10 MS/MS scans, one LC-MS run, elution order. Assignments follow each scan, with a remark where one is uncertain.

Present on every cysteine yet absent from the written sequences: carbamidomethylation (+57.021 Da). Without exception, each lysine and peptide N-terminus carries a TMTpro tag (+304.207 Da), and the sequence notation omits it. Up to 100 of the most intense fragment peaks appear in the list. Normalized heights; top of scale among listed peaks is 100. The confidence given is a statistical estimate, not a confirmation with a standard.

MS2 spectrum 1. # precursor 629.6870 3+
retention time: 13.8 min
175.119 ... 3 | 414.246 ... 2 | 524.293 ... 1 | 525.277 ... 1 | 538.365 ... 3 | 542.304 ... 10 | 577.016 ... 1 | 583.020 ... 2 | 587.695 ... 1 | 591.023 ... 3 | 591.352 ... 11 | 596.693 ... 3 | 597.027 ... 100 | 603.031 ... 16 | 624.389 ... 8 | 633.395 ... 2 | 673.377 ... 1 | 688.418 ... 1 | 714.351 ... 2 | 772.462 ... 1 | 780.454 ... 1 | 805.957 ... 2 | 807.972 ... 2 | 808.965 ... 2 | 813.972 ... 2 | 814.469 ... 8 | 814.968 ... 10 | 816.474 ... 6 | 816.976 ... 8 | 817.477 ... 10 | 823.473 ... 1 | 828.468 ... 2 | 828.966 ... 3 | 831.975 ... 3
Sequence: RKLS(ph)GDQPAAR (prob. 0.99)
Modifications: phosphorylation on S4; Chemical formula: C65[13C]14H138N21[15N]4O25P; Monoisotopic mass: 1886.0384 Da; Explained intensity: 56%; Species: Homo sapiens
What each peak is:
175.119: y1
414.246: y4
525.277: y5-NH3
538.365: b4-H3PO4++
542.304: y5
597.027: precursor-H3PO4+++
624.389: b6-H3PO4++
673.377: b6++
688.418: b7-H3PO4++
714.351: y7
772.462: b9-H3PO4++

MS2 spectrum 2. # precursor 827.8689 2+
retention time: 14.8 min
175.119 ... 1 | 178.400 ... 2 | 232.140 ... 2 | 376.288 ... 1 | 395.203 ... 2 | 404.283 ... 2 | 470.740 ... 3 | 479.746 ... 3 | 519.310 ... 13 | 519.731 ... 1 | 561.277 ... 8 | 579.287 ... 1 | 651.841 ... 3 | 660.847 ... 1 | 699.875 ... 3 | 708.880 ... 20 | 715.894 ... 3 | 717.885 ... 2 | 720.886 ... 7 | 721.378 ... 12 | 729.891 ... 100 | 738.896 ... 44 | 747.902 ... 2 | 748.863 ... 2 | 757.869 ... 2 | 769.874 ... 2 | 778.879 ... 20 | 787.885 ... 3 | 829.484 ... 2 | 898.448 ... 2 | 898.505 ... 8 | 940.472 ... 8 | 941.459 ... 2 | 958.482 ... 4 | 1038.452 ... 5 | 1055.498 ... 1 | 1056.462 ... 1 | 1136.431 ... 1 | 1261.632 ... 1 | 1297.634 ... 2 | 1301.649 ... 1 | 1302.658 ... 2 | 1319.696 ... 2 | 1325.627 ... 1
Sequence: VDGPRS(ph)PS(ph)YGR (prob. 0.99)
Modifications: phosphorylation on S6 and phosphorylation on S8; Chemical formula: C58[13C]7H106N18[15N]2O26P2; Monoisotopic mass: 1653.7238 Da; Explained intensity: 22%; Species: Homo sapiens
What each peak is:
175.119: y1
232.140: y2
376.288: a1
395.203: y3
404.283: b1
519.310: b2
519.731: y9-H3PO4++
561.277: y5-H3PO4
778.879: precursor-H3PO4++
829.484: b5
898.505: b6-H3PO4
1038.452: y9-H3PO4
1136.431: y9
1325.627: b9-H3PO4

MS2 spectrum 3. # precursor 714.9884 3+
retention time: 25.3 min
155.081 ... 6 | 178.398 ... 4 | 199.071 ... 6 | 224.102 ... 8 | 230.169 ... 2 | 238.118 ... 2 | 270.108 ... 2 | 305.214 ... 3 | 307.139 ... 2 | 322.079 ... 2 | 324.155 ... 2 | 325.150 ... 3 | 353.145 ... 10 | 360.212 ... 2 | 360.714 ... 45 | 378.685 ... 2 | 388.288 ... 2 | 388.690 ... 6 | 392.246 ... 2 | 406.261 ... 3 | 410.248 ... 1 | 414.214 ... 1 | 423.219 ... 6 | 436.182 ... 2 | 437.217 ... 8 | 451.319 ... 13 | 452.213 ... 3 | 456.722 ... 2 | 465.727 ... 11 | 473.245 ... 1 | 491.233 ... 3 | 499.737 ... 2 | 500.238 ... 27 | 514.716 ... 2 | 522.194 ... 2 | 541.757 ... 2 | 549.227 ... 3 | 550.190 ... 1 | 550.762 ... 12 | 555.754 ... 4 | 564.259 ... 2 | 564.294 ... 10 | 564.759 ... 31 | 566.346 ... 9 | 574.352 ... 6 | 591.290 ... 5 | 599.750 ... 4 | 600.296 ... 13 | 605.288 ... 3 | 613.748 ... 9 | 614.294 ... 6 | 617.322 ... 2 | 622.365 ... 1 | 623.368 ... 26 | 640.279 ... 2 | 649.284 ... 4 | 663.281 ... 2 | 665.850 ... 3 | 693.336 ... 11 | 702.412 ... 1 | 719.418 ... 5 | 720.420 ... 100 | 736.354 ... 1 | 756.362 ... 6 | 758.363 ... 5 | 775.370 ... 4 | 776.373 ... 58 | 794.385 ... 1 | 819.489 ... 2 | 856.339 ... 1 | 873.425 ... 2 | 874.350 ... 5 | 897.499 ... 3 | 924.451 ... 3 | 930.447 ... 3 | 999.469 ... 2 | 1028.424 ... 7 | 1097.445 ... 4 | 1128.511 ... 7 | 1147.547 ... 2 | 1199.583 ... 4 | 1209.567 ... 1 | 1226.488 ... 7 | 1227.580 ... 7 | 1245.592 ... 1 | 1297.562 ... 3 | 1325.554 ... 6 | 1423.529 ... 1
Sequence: SGDET(ph)PGS(ph)EVPGDK (prob. 0.99)
Modifications: phosphorylation on T5 and phosphorylation on S8; Chemical formula: C71[13C]14H139N17[15N]4O38P2; Monoisotopic mass: 2141.9416 Da; Explained intensity: 53%; Species: Homo sapiens
What each peak is:
155.081: internal-PG
270.108: internal-PGD
305.214: whole tag
322.079: internal-PGS(ph)
360.714: y4++
392.246: b1
410.248: y5++
451.319: y1
550.190: internal-PGS(ph)EV
564.294: b3
566.346: y2
623.368: y3
693.336: b4
702.412: y4-H2O
720.420: y4
776.373: b5-H3PO4
819.489: y5
856.339: b5-H2O
873.425: b6-H3PO4
874.350: b5
930.447: b7-H3PO4
1028.424: b7
1097.445: b8-H3PO4
1226.488: b9-H3PO4
1325.554: b10-H3PO4
1423.529: b10

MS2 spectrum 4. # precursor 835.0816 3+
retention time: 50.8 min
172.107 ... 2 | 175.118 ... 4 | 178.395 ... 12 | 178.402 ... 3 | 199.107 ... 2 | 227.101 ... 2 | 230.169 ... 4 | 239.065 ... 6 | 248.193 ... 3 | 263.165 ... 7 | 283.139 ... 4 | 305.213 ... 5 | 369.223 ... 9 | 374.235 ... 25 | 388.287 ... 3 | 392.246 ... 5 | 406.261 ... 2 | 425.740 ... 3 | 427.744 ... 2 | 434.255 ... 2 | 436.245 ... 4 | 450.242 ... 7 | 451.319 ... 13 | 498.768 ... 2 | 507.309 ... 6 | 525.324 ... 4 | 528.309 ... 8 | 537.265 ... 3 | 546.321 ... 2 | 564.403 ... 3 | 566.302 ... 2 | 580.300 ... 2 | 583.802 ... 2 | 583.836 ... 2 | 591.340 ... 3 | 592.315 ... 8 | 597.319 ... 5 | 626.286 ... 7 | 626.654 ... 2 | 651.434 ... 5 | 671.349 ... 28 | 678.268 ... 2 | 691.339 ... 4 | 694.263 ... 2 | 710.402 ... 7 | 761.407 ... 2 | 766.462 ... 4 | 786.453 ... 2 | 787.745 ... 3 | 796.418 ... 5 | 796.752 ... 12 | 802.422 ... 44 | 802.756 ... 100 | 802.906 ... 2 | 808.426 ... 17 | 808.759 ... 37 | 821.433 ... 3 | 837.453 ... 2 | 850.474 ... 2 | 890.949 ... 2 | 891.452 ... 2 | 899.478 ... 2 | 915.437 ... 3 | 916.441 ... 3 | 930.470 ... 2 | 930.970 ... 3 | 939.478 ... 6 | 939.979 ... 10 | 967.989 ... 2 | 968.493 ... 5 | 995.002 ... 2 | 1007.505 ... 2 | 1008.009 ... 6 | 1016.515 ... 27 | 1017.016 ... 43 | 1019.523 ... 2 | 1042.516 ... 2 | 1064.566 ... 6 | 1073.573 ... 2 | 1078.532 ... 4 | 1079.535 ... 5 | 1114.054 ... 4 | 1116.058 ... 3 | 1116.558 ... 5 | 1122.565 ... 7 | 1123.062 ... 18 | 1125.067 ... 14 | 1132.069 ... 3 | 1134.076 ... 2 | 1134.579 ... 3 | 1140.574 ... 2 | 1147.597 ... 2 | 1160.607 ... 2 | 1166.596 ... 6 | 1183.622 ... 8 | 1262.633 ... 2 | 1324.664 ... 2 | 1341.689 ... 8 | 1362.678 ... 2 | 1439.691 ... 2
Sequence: S(ph)PGPPQVDGTPTMSLERPPR (prob. 0.99)
Modifications: phosphorylation on S1; Chemical formula: C98[13C]7H173N28[15N]2O36PS; Monoisotopic mass: 2502.2263 Da; Explained intensity: 54%; Species: Homo sapiens
What each peak is:
175.118: y1
263.165: y4++
305.213: whole tag
369.223: y3
427.744: y7++
525.324: y4
528.309: b3-H3PO4
537.265: internal-PPQVD
583.802: y10-NH3++
592.315: y10++
626.286: b3
626.654: y17+++
671.349: y12++
802.422: precursor-H3PO4+++
802.756: precursor-H3PO4+++ iso1
837.453: y7-NH3
850.474: b6-H3PO4
890.949: y16++
891.452: y16++ iso1
930.470: y17-H2O++
930.970: y17-NH3++
939.478: y17++
939.979: y17++ iso1
967.989: y18++
968.493: y8-NH3
1007.505: y19-H2O++
1008.009: y19-NH3++
1016.515: y19++
1017.016: y19++ iso1
1064.566: b8-H3PO4
1166.596: y10-NH3
1183.622: y10
1324.664: y12-NH3
1341.689: y12
1439.691: y13-NH3

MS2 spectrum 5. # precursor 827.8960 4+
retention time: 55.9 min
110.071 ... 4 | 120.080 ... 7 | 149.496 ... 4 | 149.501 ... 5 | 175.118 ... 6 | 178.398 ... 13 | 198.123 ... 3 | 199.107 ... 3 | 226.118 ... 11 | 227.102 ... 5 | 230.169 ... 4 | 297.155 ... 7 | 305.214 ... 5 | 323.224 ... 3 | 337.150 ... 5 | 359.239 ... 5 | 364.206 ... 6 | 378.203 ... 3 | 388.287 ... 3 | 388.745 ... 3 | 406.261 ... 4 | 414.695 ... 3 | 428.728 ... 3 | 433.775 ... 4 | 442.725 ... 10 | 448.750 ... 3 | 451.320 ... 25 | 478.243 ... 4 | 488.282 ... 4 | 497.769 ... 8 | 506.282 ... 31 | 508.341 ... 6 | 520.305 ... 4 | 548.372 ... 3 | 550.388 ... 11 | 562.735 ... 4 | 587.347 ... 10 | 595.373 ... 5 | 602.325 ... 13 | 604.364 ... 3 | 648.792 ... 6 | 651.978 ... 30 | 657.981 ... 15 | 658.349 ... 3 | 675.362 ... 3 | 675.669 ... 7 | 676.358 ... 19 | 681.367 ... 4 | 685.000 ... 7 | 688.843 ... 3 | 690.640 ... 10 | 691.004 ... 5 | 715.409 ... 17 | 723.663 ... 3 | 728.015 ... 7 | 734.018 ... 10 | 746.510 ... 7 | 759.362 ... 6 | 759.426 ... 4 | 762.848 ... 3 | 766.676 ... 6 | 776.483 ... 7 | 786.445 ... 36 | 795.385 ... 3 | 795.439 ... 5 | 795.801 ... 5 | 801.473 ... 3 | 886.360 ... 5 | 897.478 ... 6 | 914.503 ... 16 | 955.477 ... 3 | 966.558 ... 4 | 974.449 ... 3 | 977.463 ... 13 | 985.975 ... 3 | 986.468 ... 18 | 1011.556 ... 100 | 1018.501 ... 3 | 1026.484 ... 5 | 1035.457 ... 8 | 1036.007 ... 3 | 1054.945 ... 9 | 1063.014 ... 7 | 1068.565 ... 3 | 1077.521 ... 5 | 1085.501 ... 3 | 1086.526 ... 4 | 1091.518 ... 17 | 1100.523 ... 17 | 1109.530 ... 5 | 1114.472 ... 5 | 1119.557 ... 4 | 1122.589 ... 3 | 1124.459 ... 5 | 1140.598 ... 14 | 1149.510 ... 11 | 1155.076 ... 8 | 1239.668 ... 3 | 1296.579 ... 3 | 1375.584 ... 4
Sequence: TGGSS(ph)PEALHRPYGCDVEPQALNEAIR (prob. 0.70) / TGGS(ph)SPEALHRPYGCDVEPQALNEAIR (prob. 0.25)
Too few site-determining ions to place the modification firmly.
Species: Homo sapiens
What each peak is (first sequence):
110.071: H immonium
175.118: y1
198.123: internal-PQ-CO
199.107: internal-PE-CO
226.118: internal-PQ
227.102: internal-PE
297.155: internal-PQA
305.214: whole tag
359.239: y3
406.261: b1
448.750: y8-H2O++
488.282: y4
497.769: y9-NH3++
506.282: y9++
520.305: b3
602.325: y5
676.358: b5-H3PO4
690.640: b16+++
715.409: y6
723.663: b17+++
766.676: b18+++
786.445: y7
897.478: y8-NH3
914.503: y8
985.975: y17-NH3++
986.468: b16-H3PO4++
1011.556: y9
1035.457: b16++
1036.007: b17-H3PO4++
1063.014: y18++
1100.523: b18-H3PO4++
1119.557: y19++
1122.589: y10-H2O
1140.598: y10
1149.510: b18++
1155.076: y20++
1239.668: y11

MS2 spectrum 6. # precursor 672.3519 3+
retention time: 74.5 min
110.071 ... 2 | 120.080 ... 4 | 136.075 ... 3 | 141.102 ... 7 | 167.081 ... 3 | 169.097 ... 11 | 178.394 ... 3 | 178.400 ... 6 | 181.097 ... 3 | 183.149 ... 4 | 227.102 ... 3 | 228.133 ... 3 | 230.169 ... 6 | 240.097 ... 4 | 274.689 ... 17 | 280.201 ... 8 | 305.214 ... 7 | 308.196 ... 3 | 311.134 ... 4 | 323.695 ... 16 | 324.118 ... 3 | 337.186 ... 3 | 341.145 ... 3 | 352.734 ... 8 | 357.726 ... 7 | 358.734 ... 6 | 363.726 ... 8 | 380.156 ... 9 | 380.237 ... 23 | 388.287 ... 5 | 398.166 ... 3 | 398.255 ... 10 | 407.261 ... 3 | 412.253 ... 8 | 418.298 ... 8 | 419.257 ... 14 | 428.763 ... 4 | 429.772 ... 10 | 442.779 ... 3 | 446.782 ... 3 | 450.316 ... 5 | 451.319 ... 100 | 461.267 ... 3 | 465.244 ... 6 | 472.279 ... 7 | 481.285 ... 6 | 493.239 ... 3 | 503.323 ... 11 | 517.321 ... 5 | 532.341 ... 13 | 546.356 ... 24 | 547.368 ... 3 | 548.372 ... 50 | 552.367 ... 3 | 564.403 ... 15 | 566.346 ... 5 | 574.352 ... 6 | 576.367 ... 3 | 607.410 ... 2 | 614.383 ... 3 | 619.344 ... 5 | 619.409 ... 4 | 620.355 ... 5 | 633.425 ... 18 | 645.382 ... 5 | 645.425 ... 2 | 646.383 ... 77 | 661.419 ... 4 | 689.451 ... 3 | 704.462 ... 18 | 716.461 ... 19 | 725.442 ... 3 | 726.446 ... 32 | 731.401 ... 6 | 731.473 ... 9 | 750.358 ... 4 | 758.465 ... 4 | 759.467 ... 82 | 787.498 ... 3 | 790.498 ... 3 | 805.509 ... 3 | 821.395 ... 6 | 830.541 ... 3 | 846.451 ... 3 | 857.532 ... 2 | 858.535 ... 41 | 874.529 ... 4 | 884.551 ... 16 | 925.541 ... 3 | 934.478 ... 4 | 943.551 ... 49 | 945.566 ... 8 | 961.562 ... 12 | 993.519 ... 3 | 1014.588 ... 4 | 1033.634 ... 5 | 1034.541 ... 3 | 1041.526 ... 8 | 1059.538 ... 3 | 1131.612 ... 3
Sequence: NLNLVSS(ph)TAS(ph)IK (prob. 0.95)
Modifications: phosphorylation on S7 and phosphorylation on S10; Chemical formula: C69[13C]14H147N17[15N]4O31P2; Monoisotopic mass: 2014.0398 Da; Explained intensity: 42%; Species: Homo sapiens
What each peak is:
228.133: internal-LN
305.214: whole tag
352.734: y4-H3PO4++
419.257: b1
451.319: y1
532.341: b2
564.403: y2
633.425: y3-H3PO4
646.383: b3
704.462: y4-H3PO4
731.401: y3
731.473: a4
759.467: b4
805.509: y5-H3PO4
830.541: a5
858.535: b5
945.566: b6
1014.588: b7-H3PO4
1059.538: y7-H3PO4

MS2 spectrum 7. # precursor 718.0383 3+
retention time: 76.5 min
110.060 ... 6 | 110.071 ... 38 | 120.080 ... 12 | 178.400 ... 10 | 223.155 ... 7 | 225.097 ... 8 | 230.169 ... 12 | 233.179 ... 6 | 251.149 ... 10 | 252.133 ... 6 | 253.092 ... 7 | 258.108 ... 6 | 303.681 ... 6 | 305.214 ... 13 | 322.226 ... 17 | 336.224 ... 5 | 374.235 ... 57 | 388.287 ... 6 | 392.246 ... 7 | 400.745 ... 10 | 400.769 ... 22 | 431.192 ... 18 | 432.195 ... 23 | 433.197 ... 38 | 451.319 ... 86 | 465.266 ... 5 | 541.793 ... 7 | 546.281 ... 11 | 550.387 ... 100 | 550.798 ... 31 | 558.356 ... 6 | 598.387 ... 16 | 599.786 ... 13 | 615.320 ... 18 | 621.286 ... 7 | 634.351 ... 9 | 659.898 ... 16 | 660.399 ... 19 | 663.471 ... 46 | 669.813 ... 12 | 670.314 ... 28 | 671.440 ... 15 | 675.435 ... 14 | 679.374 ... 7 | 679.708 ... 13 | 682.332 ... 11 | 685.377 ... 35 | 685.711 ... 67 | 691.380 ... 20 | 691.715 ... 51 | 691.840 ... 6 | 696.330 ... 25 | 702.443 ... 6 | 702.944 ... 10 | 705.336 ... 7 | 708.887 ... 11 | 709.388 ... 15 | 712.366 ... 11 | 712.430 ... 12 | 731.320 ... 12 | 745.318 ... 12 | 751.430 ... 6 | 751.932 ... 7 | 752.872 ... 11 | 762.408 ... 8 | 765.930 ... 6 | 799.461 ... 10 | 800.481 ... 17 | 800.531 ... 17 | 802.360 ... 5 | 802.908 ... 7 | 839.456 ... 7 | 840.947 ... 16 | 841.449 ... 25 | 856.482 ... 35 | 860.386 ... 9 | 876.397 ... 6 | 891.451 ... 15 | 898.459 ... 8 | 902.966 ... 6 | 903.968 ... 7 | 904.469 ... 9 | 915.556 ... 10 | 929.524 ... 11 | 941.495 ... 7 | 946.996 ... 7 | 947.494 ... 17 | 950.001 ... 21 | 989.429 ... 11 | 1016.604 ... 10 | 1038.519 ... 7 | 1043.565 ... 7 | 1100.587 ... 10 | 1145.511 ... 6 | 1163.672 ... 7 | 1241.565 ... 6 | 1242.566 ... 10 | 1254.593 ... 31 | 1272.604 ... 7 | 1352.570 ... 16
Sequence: S(ph)PYQEFTDHLVK (prob. 0.99)
Modifications: phosphorylation on S1; Chemical formula: C83[13C]14H149N18[15N]4O30P; Monoisotopic mass: 2151.0899 Da; Explained intensity: 42%; Species: Homo sapiens
What each peak is:
110.071: H immonium
120.080: F immonium
305.214: whole tag
400.769: y4++
451.319: y1
550.387: y2
634.351: b3-H3PO4
663.471: y3
685.377: precursor-H3PO4+++
685.711: precursor-H3PO4+++ iso1
696.330: b9-H3PO4++
712.366: precursor-NH3+++
745.318: b9++
752.872: b10-H3PO4++
762.408: b4-H3PO4
800.531: y4
840.947: y11++
841.449: y11++ iso1
860.386: b4
891.451: b5-H3PO4
915.556: y5
989.429: b5
1016.604: y6
1038.519: b6-H3PO4
1163.672: y7
1254.593: b8-H3PO4
1352.570: b8

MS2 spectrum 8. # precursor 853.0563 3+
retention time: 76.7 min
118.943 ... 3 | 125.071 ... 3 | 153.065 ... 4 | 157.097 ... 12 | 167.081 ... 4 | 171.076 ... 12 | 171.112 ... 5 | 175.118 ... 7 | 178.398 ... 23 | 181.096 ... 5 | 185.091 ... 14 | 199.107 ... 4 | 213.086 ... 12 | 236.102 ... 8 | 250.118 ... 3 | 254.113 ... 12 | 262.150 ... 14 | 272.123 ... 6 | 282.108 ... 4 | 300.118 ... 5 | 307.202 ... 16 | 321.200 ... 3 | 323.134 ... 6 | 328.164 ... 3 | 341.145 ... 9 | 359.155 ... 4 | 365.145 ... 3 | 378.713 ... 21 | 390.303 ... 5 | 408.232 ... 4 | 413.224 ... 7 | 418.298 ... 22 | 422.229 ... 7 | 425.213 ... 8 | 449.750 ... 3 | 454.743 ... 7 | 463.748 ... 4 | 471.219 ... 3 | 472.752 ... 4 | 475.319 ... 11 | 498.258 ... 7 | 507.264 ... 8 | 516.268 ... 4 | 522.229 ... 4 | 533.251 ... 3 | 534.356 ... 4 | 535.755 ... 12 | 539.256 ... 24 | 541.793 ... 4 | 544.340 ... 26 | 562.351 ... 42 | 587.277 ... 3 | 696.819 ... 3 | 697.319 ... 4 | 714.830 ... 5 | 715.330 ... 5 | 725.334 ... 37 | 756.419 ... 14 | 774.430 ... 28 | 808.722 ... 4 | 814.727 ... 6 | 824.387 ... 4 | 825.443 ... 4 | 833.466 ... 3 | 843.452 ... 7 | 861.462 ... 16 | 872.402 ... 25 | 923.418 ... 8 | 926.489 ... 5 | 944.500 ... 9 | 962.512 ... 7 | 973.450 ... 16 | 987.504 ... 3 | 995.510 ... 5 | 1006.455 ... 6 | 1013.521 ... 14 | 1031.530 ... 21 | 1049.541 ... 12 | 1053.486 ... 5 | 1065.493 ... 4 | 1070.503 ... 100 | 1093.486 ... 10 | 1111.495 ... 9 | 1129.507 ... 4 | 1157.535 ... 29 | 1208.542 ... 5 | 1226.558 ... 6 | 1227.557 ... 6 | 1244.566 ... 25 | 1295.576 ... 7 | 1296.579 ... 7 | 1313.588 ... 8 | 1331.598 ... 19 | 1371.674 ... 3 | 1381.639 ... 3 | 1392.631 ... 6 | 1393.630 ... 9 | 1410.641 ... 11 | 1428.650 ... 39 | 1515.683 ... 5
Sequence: LGS(ph)PDSTSPSSSPTFWNYSR (prob. 0.60) / LGSPDS(ph)TSPSSSPTFWNYSR (prob. 0.25) / LGSPDSTS(ph)PSSSPTFWNYSR (prob. 0.05)
Too few site-determining ions to place the modification firmly.
Species: Homo sapiens
What each peak is (first sequence):
157.097: internal-SP-CO
167.081: internal-SP-H2O
171.112: internal-PT-CO
175.118: y1
181.096: internal-PT-H2O
185.091: internal-SP
199.107: internal-PT
213.086: internal-PD
254.113: internal-SPS-H2O
262.150: y2
272.123: internal-SPS
282.108: internal-PDS-H2O
300.118: internal-PDS
359.155: internal-SPSS
365.145: internal-NYS
390.303: a1
418.298: b1
425.213: y3
475.319: b2
522.229: y4-NH3
535.755: y8++
539.256: y4
544.340: b3-H3PO4
714.830: y12++
715.330: y12++ iso1
725.334: y5
756.419: b5-H3PO4
843.452: b6-H3PO4
872.402: y6
923.418: b6-H2O
944.500: b7-H3PO4
973.450: y7
1031.530: b8-H3PO4
1070.503: y8
1111.495: b8-H2O
1129.507: b8
1157.535: y9
1208.542: b9-H2O
1226.558: b9
1227.557: b9 iso1
1244.566: y10
1295.576: b10-H2O
1296.579: b10-H2O iso1
1313.588: b10
1331.598: y11
1410.641: y12-H2O
1428.650: y12
1515.683: y13

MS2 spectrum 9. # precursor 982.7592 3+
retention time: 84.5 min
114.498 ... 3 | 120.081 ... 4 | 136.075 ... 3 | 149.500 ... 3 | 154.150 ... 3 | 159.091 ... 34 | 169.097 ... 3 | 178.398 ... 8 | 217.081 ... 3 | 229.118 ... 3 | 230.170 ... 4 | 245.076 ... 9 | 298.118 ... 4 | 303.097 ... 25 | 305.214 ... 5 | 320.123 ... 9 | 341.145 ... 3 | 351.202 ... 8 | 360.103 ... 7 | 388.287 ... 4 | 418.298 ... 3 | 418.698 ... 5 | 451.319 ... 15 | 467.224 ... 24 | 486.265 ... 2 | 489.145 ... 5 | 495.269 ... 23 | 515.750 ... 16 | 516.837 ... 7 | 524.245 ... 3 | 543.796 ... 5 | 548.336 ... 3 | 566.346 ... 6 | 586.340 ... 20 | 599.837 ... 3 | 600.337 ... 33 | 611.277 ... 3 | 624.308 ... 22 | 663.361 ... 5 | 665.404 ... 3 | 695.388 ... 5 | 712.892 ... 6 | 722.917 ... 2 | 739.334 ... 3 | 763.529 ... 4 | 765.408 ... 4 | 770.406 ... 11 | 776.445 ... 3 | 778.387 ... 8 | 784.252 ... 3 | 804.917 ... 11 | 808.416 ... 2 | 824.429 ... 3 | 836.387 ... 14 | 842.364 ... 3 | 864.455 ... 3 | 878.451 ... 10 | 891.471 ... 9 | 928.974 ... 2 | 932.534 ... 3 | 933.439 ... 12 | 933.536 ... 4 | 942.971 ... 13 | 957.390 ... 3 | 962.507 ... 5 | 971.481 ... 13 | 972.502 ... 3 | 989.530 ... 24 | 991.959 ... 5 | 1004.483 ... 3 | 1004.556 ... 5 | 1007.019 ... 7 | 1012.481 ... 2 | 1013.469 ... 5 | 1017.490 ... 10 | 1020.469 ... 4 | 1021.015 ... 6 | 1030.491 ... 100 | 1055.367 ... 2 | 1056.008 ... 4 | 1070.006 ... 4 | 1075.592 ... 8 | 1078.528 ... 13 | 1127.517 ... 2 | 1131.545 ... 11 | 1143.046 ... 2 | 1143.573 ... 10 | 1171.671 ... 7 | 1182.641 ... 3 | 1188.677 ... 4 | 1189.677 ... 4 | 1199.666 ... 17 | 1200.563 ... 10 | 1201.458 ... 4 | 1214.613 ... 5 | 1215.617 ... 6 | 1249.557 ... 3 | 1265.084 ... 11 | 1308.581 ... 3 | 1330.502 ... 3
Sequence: LGNREDPLPQDS(ph)FEGVDEDEWD (prob. 0.99)
Modifications: phosphorylation on S12; Chemical formula: C117[13C]7H182N29[15N]2O50P; Monoisotopic mass: 2945.2565 Da; Explained intensity: 38%; Species: Homo sapiens
What each peak is:
120.081: F immonium
159.091: W immonium
305.214: whole tag
320.123: y2
341.145: internal-PQD
360.103: internal-DED
418.298: b1
486.265: b6-H2O++
489.145: internal-DEDE
495.269: b6++
543.796: b7++
600.337: b8++
712.892: b10++
770.406: b11++
784.252: internal-PQDS(ph)FE
804.917: b12-H3PO4++
878.451: b13-H3PO4++
942.971: b14-H3PO4++
971.481: b15-H3PO4++
972.502: b6-NH3
989.530: b6
991.959: b14++
1020.469: b15++
1021.015: b16-H3PO4++
1070.006: b16++
1078.528: b17-H3PO4++
1127.517: b17++
1143.046: b18-H3PO4++
1171.671: a8
1182.641: b8-NH3
1199.666: b8
1200.563: b19-H3PO4++
1249.557: b19++
1265.084: b20-H3PO4++

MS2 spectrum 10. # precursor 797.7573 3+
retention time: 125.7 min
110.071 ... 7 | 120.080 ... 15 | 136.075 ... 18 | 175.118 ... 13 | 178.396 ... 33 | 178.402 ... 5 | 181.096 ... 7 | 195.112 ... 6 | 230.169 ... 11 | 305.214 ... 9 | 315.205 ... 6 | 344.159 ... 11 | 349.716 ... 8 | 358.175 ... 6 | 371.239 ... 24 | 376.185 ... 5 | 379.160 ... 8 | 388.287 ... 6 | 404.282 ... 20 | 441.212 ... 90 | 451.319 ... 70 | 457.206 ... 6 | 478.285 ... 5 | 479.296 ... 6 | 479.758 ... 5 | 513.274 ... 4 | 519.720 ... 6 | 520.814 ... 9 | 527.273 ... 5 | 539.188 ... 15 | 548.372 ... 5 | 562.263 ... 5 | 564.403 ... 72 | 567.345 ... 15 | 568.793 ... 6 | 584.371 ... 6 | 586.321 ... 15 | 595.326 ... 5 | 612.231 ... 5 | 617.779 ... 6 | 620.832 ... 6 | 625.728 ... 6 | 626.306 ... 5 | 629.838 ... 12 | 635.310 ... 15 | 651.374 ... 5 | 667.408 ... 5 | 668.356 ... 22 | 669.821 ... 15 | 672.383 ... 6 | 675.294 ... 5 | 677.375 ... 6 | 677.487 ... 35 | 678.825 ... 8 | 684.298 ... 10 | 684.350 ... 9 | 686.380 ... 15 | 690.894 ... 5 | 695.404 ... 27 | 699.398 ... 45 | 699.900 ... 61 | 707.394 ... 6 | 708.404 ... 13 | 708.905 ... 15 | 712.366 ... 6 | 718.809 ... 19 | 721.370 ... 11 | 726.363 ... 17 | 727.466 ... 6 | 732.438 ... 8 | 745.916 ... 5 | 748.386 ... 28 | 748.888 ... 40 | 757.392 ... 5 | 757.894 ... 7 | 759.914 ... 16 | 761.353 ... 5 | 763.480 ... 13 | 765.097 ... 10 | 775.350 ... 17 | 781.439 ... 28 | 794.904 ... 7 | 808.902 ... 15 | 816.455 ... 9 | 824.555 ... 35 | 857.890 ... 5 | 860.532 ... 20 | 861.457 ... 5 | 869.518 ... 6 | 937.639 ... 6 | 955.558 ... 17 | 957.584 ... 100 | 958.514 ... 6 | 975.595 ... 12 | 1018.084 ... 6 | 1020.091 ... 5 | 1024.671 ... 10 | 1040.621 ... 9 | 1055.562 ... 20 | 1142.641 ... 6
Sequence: RVS(ph)SS(ph)GLTDSLFILK (prob. 0.45) / RVS(ph)S(ph)SGLTDSLFILK (prob. 0.40) / RVSS(ph)S(ph)GLTDSLFILK (prob. 0.10)
Too few site-determining ions to place the modification firmly.
Species: Homo sapiens
What each peak is (first sequence):
120.080: F immonium
305.214: whole tag
315.205: b3-H3PO4++
451.319: y1
519.720: b6++
527.273: b7-H3PO4++
564.403: y2
617.779: b8-H2O++
635.310: b9-H3PO4++
675.294: b9-H2O++
677.487: y3
678.825: b10-H3PO4++
684.298: b9++
718.809: b10-H2O++
765.097: precursor-H3PO4+++
775.350: b11-H2O++
808.902: b12-H3PO4++
824.555: y4
857.890: b12++
937.639: y5
1024.671: y6

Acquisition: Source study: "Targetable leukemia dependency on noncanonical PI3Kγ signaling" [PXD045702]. organism=Homo sapiens. The digest was prepared with trypsin. Acquisition: HCD on Orbitrap Fusion Lumos.